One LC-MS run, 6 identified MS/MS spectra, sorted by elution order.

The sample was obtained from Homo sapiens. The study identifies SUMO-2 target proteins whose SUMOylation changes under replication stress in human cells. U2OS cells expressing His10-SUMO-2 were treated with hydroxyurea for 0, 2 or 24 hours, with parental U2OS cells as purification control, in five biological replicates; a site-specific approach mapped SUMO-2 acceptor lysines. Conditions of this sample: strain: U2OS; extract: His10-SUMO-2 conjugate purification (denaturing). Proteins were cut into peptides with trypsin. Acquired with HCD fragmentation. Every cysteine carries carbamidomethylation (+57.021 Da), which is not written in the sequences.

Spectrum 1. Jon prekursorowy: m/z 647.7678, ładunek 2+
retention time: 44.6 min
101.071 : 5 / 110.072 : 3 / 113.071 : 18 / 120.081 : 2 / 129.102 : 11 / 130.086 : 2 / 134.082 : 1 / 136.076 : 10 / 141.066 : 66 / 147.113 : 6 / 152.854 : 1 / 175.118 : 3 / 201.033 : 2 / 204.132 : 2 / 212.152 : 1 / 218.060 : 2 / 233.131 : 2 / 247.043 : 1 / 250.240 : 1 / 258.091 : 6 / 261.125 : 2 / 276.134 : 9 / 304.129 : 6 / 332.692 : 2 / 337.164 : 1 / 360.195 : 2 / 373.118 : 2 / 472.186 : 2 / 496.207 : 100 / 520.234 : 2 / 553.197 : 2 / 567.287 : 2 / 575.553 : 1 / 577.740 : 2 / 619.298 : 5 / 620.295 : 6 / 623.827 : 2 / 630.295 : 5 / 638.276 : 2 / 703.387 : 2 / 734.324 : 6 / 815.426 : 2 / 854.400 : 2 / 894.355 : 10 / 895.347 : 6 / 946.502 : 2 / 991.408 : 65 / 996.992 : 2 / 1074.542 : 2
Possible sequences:
#1 [+43.0058]-PYPCDVCGQR [0.99]
Chemical formula: C52H79N17O18S2 | Backbone bonds with an ion: 8 of 9 | Observed mass: 1293.521 Da
Fragment matches: Q immonium at 101.071, a1 at 113.071, Y immonium at 136.076, b1 at 141.066, y1 at 175.118, internal-CG at 218.060, internal-PC at 258.091, internal-YP at 261.125, a2 at 276.134, b2 at 304.129, y3 at 360.195, internal-PCD at 373.118, internal-PCDV at 472.186, y8^2+ at 496.207, y4 at 520.234, y9^2+ at 577.740, y5 at 619.298, y6 at 734.324, y7 at 894.355, y8 at 991.408

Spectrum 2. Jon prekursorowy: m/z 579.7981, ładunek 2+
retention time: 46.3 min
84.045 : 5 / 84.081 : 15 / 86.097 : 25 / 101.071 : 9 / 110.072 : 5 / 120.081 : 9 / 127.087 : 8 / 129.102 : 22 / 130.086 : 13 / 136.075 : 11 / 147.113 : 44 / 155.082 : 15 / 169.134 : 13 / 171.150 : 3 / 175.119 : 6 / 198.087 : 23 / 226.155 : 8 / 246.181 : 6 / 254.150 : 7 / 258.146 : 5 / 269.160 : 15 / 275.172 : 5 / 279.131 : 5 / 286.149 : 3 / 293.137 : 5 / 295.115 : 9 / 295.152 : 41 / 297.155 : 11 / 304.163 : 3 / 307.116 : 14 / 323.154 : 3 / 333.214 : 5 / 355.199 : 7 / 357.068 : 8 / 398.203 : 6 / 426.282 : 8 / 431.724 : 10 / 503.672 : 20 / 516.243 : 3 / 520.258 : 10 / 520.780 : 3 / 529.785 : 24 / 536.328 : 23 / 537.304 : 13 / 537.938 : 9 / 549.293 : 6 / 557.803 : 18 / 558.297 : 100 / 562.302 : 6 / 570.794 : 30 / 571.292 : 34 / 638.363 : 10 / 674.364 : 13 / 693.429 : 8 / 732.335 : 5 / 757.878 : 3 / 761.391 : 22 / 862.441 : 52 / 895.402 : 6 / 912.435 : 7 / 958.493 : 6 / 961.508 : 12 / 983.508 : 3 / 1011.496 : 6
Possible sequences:
#1 [+43.0058]-GPVTSHGFSVK [0.99]
Chemical formula: C51H79N15O16 | Backbone bonds with an ion: 9 of 10 | Taxon: Homo sapiens | Observed mass: 1157.582 Da
Fragment matches: K-NH3 immonium at 84.081, H immonium at 110.072, F immonium at 120.081, y1-H2O at 129.102, y1-NH3 at 130.086, y1 at 147.113, b2 at 198.087, y2 at 246.181, b3 at 297.155, y3 at 333.214, b4 at 398.203, y8^2+ at 431.724, y10-H2O^2+ at 520.780, y10^2+ at 529.785, y5 at 537.304, parent-H2O^2+ at 570.794, parent-H2O^2+ isotope at 571.292, y6 at 674.364, y7 at 761.391, y8 at 862.441, b9-H2O at 895.402, y9 at 961.508

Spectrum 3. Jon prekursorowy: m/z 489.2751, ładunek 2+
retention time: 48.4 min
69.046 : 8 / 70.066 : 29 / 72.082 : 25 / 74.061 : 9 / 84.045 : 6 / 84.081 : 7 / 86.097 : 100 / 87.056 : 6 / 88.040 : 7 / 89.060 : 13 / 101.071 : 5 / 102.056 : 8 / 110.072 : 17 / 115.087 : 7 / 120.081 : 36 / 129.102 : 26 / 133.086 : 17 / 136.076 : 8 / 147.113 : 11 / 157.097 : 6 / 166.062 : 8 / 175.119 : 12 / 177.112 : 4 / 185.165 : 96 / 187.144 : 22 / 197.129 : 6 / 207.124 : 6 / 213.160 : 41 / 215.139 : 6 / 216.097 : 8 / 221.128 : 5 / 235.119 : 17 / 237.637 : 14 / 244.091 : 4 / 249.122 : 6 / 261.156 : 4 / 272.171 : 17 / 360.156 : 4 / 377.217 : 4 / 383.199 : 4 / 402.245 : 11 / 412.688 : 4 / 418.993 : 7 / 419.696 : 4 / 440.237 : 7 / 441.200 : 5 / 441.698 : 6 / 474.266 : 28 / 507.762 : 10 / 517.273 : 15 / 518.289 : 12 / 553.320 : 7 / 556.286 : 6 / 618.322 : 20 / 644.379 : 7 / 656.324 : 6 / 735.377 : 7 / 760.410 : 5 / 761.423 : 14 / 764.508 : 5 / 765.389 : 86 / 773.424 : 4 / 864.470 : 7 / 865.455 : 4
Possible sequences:
#1 LVFTDVQR [0.99]
Chemical formula: C44H72N12O13 | Backbone bonds with an ion: 5 of 7 | Taxon: Homo sapiens | Observed mass: 976.536 Da
Fragment matches: V immonium at 72.082, T immonium at 74.061, Q-NH3 immonium at 84.045, L/I immonium at 86.097, D immonium at 88.040, Q immonium at 101.071, F immonium at 120.081, y1 at 175.119, a2 at 185.165, b2 at 213.160, internal-FT-CO at 221.128, internal-FT at 249.122, y6^2+ at 383.199, y3 at 402.245, y4 at 517.273, y5 at 618.322, y6 at 765.389

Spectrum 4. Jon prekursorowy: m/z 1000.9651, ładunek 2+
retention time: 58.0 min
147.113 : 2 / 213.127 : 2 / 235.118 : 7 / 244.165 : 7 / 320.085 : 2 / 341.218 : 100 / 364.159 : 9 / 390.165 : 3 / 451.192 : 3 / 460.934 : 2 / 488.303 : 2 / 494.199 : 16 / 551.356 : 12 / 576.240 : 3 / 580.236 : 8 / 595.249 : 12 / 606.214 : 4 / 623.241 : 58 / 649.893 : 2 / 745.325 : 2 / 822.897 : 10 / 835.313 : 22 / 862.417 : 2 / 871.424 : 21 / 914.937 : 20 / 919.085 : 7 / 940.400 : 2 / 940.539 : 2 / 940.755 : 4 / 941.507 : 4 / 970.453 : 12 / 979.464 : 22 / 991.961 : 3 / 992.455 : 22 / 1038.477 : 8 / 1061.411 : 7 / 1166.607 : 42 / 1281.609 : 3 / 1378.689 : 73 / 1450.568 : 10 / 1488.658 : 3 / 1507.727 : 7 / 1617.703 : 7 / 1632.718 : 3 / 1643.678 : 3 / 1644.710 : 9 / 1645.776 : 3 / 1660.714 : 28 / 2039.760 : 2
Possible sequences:
#1 [+43.0058]-ESPHEPDPEPYEPIPPK [0.99]
Chemical formula: C90H129N21O31 | Backbone bonds with an ion: 11 of 16 | Taxon: Homo sapiens | Observed mass: 1999.916 Da
Fragment matches: y1 at 147.113, internal-PH at 235.118, y2 at 244.165, y3 at 341.218, internal-PHE at 364.159, internal-EPY at 390.165, internal-SPHE at 451.192, b4 at 494.199, y5 at 551.356, internal-PHEPD at 576.240, a5 at 595.249, b5 at 623.241, y14^2+ at 822.897, b7 at 835.313, y15-H2O^2+ at 862.417, y15^2+ at 871.424, y16^2+ at 914.937, parent-H2O^2+ at 991.961, parent-NH3^2+ at 992.455, b9 at 1061.411, y10 at 1166.607, y12 at 1378.689, b12 at 1450.568, y13 at 1507.727, a14 at 1632.718, b14 at 1660.714

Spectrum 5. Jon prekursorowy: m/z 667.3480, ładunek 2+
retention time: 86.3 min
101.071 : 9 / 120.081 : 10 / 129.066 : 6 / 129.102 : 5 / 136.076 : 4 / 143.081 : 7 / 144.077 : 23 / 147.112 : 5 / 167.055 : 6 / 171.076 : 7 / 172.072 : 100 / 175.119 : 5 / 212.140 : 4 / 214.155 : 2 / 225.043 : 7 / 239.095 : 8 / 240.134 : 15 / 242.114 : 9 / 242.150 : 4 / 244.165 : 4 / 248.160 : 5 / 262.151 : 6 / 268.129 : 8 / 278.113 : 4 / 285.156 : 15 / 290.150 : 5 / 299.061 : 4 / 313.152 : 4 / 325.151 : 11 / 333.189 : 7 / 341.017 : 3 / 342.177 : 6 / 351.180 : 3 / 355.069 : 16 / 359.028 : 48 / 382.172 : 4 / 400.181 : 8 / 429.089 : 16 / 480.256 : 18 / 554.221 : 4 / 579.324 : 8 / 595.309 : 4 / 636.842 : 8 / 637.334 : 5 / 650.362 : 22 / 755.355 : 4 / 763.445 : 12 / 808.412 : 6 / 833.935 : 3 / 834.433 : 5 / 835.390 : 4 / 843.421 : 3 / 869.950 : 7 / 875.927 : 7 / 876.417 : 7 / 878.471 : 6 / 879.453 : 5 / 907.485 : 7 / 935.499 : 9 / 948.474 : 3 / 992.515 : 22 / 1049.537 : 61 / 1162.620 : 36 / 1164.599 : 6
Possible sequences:
#1 [+43.0058]-QIGGGDIAVFASR [0.99]
Chemical formula: C57H92N18O19 | Backbone bonds with an ion: 12 of 12 | Taxon: Homo sapiens | Observed mass: 1332.681 Da
Fragment matches: Q immonium at 101.071, F immonium at 120.081, a1 at 144.077, b1 at 172.072, y1 at 175.119, y2 at 262.151, b2-NH3 at 268.129, b2 at 285.156, b3-NH3 at 325.151, y3 at 333.189, b3 at 342.177, b4-NH3 at 382.172, y4 at 480.256, b6-NH3 at 554.221, y5 at 579.324, y6 at 650.362, y7 at 763.445, y8 at 878.471, y9 at 935.499, y10 at 992.515, y11 at 1049.537, y12 at 1162.620

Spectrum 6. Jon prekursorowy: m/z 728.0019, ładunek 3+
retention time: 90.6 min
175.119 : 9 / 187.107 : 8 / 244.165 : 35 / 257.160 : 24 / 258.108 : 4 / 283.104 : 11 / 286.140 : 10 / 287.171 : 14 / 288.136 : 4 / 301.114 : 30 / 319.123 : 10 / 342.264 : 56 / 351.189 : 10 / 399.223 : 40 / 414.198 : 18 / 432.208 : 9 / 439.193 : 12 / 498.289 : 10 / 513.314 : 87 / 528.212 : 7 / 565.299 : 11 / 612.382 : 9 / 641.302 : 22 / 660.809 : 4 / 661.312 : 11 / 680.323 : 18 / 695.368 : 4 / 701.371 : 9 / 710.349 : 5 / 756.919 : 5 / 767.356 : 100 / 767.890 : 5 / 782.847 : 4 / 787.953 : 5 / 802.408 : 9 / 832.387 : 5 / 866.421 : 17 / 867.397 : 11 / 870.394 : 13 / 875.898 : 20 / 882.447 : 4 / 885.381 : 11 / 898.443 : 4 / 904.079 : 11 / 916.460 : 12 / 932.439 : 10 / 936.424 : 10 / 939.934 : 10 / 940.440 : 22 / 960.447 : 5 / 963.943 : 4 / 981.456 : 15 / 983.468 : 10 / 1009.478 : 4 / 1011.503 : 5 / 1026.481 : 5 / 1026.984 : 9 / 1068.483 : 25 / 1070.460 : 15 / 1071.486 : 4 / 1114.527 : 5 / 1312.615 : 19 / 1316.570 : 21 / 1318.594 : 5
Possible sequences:
#1 [+43.0058]-SSTISVHDPFSDVSDSSFPK [0.99]
Chemical formula: C94H140N24O36 | Backbone bonds with an ion: 13 of 19 | Taxon: Homo sapiens | Observed mass: 2180.984 Da
Fragment matches: internal-SV at 187.107, y2 at 244.165, b3-H2O at 301.114, b3 at 319.123, b4-H2O at 414.198, b4 at 432.208, internal-SVHD at 439.193, y5 at 565.299, y6 at 680.323, y7 at 767.356, y14^2+ at 782.847, y15^2+ at 832.387, y8 at 866.421, b8 at 870.394, y16^2+ at 875.898, y17^2+ at 932.439, y9 at 981.456, y19^2+ at 1026.481, y19^2+ isotope at 1026.984, y10 at 1068.483, b10 at 1114.527, y12 at 1312.615, b12 at 1316.570